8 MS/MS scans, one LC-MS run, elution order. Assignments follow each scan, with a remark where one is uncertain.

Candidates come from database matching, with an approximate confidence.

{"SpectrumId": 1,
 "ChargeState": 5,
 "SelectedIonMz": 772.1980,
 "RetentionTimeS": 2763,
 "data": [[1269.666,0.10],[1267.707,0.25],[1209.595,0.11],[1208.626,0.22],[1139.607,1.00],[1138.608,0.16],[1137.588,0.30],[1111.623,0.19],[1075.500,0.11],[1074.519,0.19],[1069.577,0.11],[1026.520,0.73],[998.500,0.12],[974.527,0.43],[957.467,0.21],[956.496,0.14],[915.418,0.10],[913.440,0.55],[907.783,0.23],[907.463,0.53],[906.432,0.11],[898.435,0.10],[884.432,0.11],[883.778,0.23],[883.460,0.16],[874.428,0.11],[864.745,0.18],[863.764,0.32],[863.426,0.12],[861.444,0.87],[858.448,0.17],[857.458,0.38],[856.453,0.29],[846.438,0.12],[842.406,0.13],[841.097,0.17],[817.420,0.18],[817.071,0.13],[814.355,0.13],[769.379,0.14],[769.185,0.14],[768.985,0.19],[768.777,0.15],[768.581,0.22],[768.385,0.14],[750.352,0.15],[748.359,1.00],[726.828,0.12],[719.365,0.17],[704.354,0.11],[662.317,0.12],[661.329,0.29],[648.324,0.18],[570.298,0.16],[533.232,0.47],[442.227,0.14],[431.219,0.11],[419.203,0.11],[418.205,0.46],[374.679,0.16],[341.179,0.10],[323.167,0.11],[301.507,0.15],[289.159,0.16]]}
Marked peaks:
- y3 +GGR, 289.16
- y4 +E, 418.21
- y5 +D, 533.23
- y6 +K, 661.33
- y7 +S, 748.36
- y7^2, 374.68
- y8 +L, 861.44
- y8^2, 431.22
- y9 +I, 974.53
- y10 +Y, 1137.59
- y11 +A, 1208.63
- y13^2 +AQ, 704.35
- y15^2 +FE, 842.41
- y17^2 +TE, 957.47
- y19^2 +PH, 1074.52
- y20^3 +T, 750.35
- y24^3, 863.76
- b7, 814.36
- b8 +V, 913.44
- b9 +I, 1026.52
- b10 +I, 1139.61
- b10^2, 570.30
- b11 +K, 1267.71
- b22^3, 817.07
- b24^3 +AQ, 883.46
- y16-17^2, 898.44
- y22-17^2, 1209.60
- b16-17^2, 846.44
- prec-18^5, 768.39
- prec-17^5, 768.58
- internal PGSV, 341.18
- internal PGSVT, 442.23
- prec-17^5 13C, 768.78
Best hit: EDVERGQVIIKPGSVTPHTEFEAQAYILSKDEGGR isolated at M+1
Match confidence: 90%
Theoretical neutral mass: 3854.9439 Da
Measured neutral mass: 3855.954 Da (M+1 peak)
Residues whose order the peaks leave open: E1-Q7, P12-V15, P17-H18, T19-E20, F21-E22, A23-Q24, G33-R35

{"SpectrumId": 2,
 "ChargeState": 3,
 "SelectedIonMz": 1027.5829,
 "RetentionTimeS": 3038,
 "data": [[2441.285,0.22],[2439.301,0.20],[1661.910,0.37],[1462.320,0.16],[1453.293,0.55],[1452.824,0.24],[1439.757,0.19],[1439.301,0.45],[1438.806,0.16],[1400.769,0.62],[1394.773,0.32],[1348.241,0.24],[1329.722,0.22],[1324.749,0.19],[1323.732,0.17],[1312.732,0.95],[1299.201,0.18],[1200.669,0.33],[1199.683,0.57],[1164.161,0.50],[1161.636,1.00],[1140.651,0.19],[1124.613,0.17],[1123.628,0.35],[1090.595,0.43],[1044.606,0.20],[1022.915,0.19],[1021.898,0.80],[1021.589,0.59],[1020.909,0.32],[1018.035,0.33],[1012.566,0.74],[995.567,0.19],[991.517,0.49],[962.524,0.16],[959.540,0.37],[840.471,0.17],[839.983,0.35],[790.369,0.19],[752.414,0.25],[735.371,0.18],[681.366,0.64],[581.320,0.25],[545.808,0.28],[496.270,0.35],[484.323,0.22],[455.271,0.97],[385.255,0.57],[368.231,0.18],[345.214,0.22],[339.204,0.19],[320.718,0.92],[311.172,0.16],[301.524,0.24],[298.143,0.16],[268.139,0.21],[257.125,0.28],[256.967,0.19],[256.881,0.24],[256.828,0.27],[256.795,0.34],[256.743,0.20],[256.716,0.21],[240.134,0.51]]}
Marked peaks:
- y3 +PLR, 385.26
- y4 +V, 484.32
- y5^2 +R, 320.72
- y10, 1140.65
- y16^2, 839.98
- y19^2 +PAA, 959.54
- y21^2 +VA, 1044.61
- y24^2 +PAA, 1164.16
- y25^2 +A, 1199.68
- y27^2 +PE, 1312.73
- b4, 455.27
- b6 +PE, 681.37
- b7 +A, 752.41
- b10 +PAA, 991.52
- b10^2, 496.27
- b11 +V, 1090.60
- b11^2, 545.81
- b12 +A, 1161.64
- b12^2, 581.32
- b14 +PA, 1329.72
- b15 +A, 1400.77
- b26, 2439.30
- b30^2, 1452.82
- y3-17, 368.23
- y9-18, 1021.59
- y10-17, 1123.63
- y12-17, 1323.73
- y13-17, 1394.77
- y16-17, 1661.91
- b7-17, 735.37
- prec-18^3, 1020.91
- internal APA, 240.13
- internal APAA, 311.17
- internal PAAV, 339.20
Best hit: AVQRPEAPAAVAPAAPAVATVTAQAERVPLR isolated at M+2
Match confidence: 90%
Theoretical neutral mass: 3077.7098 Da
Measured neutral mass: 3079.727 Da (M+2 peak)
Residues whose order the peaks leave open: A1-R4, P5-E6, P8-A10, P13-A14, P16-V21, T22-E26, P29-L30

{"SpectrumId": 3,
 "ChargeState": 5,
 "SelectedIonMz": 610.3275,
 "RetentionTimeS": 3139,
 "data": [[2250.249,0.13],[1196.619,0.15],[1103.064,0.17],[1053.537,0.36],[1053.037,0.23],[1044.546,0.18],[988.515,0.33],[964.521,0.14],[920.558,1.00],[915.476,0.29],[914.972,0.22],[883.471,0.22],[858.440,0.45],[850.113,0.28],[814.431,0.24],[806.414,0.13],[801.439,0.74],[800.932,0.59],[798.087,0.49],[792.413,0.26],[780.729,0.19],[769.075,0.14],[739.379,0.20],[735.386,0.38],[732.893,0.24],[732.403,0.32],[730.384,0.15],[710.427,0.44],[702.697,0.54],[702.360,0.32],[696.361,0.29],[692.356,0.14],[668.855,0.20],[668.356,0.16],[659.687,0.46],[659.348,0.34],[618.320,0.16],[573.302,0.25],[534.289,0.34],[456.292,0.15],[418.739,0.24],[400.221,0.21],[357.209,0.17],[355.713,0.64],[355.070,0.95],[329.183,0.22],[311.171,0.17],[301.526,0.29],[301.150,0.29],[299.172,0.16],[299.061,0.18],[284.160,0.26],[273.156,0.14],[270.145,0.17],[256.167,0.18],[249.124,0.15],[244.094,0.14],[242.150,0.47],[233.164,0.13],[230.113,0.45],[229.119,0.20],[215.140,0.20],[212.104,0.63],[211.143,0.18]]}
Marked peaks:
- y7^2, 418.74
- y12^2, 668.36
- y13^2 +K, 732.40
- y14^2 +H, 800.93
- y14^3, 534.29
- y15^2 +D, 858.44
- y16^2 +L, 914.97
- y17^2 +F, 988.52
- y17^3, 659.35
- y18^2 +E, 1053.04
- y18^3, 702.36
- y19^3 +V, 735.39
- y20^3 +T, 769.08
- y21^2 +S, 1196.62
- y21^3, 798.09
- y23^3 +GV, 850.11
- b3 +ASA, 230.11
- b4 +A, 301.15
- b5 +V, 400.22
- b16^2, 792.41
- y18-17^2, 1044.55
- b3-18, 212.10
- b12-18, 1053.54
- a4, 273.16
- internal AAV, 242.15
- internal VVG, 256.17
- internal SAAV, 329.18
- y17^3 13C, 659.69
- y12^2 13C, 668.86
- y18^3 13C, 702.70
- y14^2 13C, 801.44
- y16^2 13C, 915.48
Best hit: ASAAVVGVSTVEFLDHKDGVVEYGTALRR isolated at M+1
Match confidence: 99%
Theoretical neutral mass: 3045.5883 Da
Measured neutral mass: 3046.601 Da (M+1 peak)
Residues whose order the peaks leave open: A1-A3, G7-V8, D18-E22, Y23-R29

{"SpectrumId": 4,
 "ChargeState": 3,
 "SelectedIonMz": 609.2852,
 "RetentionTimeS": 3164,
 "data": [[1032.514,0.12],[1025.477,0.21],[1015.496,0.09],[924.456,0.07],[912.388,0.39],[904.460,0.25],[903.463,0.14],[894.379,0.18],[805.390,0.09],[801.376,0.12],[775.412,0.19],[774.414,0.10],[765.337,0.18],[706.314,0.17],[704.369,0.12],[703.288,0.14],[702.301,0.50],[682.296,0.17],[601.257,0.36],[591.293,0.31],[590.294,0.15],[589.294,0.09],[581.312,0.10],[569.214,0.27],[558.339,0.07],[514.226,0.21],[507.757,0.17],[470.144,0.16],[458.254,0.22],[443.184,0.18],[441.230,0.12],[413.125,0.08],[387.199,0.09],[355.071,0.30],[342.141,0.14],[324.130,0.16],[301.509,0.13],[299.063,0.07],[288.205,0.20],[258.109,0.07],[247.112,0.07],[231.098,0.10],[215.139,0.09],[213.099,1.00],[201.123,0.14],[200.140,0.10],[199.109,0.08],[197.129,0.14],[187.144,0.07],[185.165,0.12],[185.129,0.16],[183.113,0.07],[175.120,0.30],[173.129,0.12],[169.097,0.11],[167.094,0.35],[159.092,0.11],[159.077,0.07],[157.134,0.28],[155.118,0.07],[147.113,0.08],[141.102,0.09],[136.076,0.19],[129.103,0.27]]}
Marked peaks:
- y1 +H(cam), 213.10
- y2 +E, 342.14
- y3 +T, 443.18
- y4 +A, 514.23
- y5 +S, 601.26
- y6 +T, 702.30
- y7 +V, 801.38
- b3 +DC(cam)H, 413.13
- b4 +G, 470.14
- b5 +V, 569.21
- b6 +L, 682.30
- b8 +TE, 912.39
- b9 +L, 1025.48
- y2-18, 324.13
- b7-18, 765.34
- b8-18, 894.38
Best hit: DC(cam)HGVLTELVTSATEH(cam)
Match confidence: 75%
Other candidates: another sequence or form (25%)
Measured neutral mass: 1824.834 Da

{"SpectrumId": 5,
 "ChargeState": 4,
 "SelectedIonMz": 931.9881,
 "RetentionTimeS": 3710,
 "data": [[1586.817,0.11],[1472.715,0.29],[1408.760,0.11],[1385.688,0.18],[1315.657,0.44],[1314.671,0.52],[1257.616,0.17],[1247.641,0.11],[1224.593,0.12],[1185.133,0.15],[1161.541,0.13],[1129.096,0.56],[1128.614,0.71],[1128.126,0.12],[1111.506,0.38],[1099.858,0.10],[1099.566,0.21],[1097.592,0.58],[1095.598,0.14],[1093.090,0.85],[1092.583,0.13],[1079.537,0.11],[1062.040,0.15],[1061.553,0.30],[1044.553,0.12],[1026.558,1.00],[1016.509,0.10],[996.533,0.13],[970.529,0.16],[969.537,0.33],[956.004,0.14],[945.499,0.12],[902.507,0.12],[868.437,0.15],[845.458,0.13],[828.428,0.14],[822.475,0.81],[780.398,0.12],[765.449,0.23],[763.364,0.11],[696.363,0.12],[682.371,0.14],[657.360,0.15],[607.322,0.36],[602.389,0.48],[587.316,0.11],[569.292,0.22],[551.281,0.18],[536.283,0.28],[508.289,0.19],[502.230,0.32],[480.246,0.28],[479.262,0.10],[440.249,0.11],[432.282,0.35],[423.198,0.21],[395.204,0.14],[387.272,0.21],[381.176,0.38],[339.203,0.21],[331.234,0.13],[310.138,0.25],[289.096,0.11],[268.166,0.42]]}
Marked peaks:
- y3 +LAK, 331.23
- y4 +T, 432.28
- y6 +GL, 602.39
- y7 +Y, 765.45
- y8 +G, 822.48
- y9 +F, 969.54
- y10 +G, 1026.56
- y11 +A, 1097.59
- y12 +C(cam), 1257.62
- y13 +G, 1314.67
- y14 +A, 1385.69
- y15 +S, 1472.72
- b24^3, 780.40
- y22-17^2, 1099.57
- b3-17, 310.14
- b4-17, 381.18
- b5-18, 479.26
- b5-17, 480.25
- b6-17, 551.28
- b11-18, 1079.54
- b14-18^2, 682.37
- b22-17^2, 1061.55
- internal PAV, 268.17
- internal AGC(cam), 289.10
- internal PAVA, 339.20
- internal PAVAT, 440.25
- internal PAAFD, 502.23
- internal PAVATE, 569.29
Best hit: QTPAVATEIADKVGAGKPAAFDISAGC(cam)AGFGYGLTLAK isolated at M+1
Match confidence: 90%
Theoretical neutral mass: 3722.8978 Da
Measured neutral mass: 3723.923 Da (M+1 peak)
Residues whose order the peaks leave open: Q1-I23, G33-L34, L36-K38

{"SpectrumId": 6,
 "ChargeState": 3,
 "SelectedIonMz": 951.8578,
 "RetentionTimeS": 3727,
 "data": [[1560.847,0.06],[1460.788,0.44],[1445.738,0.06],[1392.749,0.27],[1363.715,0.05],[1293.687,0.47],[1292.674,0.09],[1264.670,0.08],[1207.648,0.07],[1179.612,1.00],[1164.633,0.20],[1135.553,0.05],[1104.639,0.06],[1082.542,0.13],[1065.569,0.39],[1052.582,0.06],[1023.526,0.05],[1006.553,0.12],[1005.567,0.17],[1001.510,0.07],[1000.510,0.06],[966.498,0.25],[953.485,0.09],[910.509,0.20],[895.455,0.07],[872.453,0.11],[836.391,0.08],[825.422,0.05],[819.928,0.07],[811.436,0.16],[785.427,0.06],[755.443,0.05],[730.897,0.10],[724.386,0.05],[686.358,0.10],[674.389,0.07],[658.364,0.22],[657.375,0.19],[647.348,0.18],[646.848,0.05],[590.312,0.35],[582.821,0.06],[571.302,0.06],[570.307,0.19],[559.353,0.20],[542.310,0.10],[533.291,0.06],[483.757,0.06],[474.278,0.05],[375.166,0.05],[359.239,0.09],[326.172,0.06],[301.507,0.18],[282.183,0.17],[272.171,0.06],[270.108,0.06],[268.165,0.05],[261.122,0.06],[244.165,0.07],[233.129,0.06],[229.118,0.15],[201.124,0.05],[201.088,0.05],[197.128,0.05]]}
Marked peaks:
- y5, 559.35
- y6 +D, 674.39
- y7 +H, 811.44
- y8 +V, 910.51
- y10 +GD, 1082.54
- y11 +P, 1179.61
- y11^2, 590.31
- y12 +L, 1292.67
- y12^2, 646.85
- y13 +A, 1363.72
- y14 +P, 1460.79
- y14^2, 730.90
- b5, 570.31
- b8 +PEV, 895.46
- b9 +A, 966.50
- b9^2, 483.76
- b10 +V, 1065.57
- b10^2, 533.29
- b11 +V, 1164.63
- b11^2, 582.82
- b12 +E, 1293.69
- b12^2, 647.35
- b13 +V, 1392.75
- b15 +PA, 1560.85
- a5, 542.31
- internal VP, 197.13
- internal EV-28, 201.12
- internal EV, 229.12
- internal VPA, 268.17
- internal PGD, 270.11
- internal PAL, 282.18
- internal PEV, 326.17
Best hit: FTALHPEVAVVEVPALPGDVHDLTGLR isolated at M+1
Match confidence: 90%
Theoretical neutral mass: 2851.5232 Da
Measured neutral mass: 2852.552 Da (M+1 peak)
Residues whose order the peaks leave open: F1-H5, P6-V8, G18-D19, L23-R27

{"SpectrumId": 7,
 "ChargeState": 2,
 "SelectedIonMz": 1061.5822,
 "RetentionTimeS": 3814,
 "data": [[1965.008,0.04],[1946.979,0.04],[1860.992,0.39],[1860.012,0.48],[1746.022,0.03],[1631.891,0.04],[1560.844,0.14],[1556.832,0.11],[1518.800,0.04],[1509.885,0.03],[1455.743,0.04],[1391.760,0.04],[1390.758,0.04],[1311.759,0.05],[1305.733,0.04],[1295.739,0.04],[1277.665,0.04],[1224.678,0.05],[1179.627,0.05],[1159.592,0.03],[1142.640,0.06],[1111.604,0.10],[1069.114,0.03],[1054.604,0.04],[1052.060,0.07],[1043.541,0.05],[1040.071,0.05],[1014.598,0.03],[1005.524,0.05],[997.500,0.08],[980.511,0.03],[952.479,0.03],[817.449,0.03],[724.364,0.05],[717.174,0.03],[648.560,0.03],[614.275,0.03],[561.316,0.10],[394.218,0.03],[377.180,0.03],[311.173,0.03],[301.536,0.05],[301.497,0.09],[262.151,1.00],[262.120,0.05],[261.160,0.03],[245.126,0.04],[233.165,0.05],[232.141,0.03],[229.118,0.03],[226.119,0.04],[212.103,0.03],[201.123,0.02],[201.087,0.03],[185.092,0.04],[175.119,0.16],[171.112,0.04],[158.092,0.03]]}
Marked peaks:
- y1 +R, 175.12
- y2 +S, 262.15
- y3 +D, 377.18
- y9, 1014.60
- y11 +GA, 1142.64
- y12 +Y, 1305.73
- y15 +PGT, 1560.84
- y18 +GSR, 1860.99
- b2 +IF, 261.16
- b5 +GSR, 561.32
- b13, 1277.67
- b14 +L, 1390.76
- b15 +Q, 1518.80
- b16 +L, 1631.89
- b18 +ID, 1860.01
- y1-17, 158.09
- y2-17, 245.13
- a2, 233.17
- prec-18^2, 1052.06
- internal GL, 171.11
- internal ID-28, 201.12
- internal ID, 229.12
- b14 13C, 1391.76
Best hit: IFGSRPGTYGAGLLQLIDSR isolated at M+1
Match confidence: 99%
Theoretical neutral mass: 2120.1378 Da
Measured neutral mass: 2121.150 Da (M+1 peak)
Residues whose order the peaks leave open: I1-F2, G3-R5, P6-T8, G10-A11, G12-L13

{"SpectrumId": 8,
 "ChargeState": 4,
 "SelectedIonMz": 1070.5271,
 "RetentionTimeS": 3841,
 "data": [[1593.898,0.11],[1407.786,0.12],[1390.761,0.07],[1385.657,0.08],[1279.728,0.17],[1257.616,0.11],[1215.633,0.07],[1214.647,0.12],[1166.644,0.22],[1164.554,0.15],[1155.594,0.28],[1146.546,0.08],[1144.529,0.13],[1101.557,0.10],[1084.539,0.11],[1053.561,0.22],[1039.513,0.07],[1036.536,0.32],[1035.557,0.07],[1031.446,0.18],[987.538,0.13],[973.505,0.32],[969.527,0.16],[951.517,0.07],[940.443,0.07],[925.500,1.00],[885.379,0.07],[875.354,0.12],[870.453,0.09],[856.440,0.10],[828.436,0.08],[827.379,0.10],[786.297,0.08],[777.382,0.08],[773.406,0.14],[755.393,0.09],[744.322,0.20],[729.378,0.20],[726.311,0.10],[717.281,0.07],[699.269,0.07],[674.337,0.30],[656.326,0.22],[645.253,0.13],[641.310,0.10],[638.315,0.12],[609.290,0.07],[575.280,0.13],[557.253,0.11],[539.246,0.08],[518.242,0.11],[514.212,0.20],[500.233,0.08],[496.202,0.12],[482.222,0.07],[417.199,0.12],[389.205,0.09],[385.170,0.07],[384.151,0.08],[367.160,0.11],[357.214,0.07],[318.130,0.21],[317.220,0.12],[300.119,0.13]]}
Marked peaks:
- y3 +GLK, 317.22
- y7, 777.38
- y9 +PV, 973.51
- y10 +Q, 1101.56
- y11 +I, 1214.65
- b3 +TTD, 318.13
- b4 +V, 417.20
- b5 +T, 518.24
- b7 +GV, 674.34
- b8 +V, 773.41
- b10 +TL, 987.54
- y10-17, 1084.54
- b3-18, 300.12
- b5-18, 500.23
- b6-18, 557.25
- b7-18, 656.33
- b8-18, 755.39
- b9-18, 856.44
- b10-18, 969.53
- a4, 389.21
- internal VTGV, 357.21
- internal PGDN, 384.15
- internal PEGT, 385.17
- internal PEGTE, 514.21
Best hit: TTDVTGVVTLPEGTEM(ox)VMPGDNTEMTVELIQPVAMEEGLK isolated at M+1
Match confidence: 30%
Other candidates: TTDVTGVVTLPEGTEMVMPGDNTEM(ox)TVELIQPVAMEEGLK isolated at M+1 (30%); TTDVTGVVTLPEGTEMVM(ox)PGDNTEMTVELIQPVAMEEGLK isolated at M+1 (25%); another sequence or form (15%)
Measured neutral mass: 4278.079 Da (M+1 peak)

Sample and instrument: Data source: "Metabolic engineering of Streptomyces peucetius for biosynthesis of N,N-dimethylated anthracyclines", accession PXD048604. Biological source: Streptomyces peucetius subsp. caesius. The digest was prepared with trypsin. Mass spectrometer Q Exactive HF, fragmentation HCD.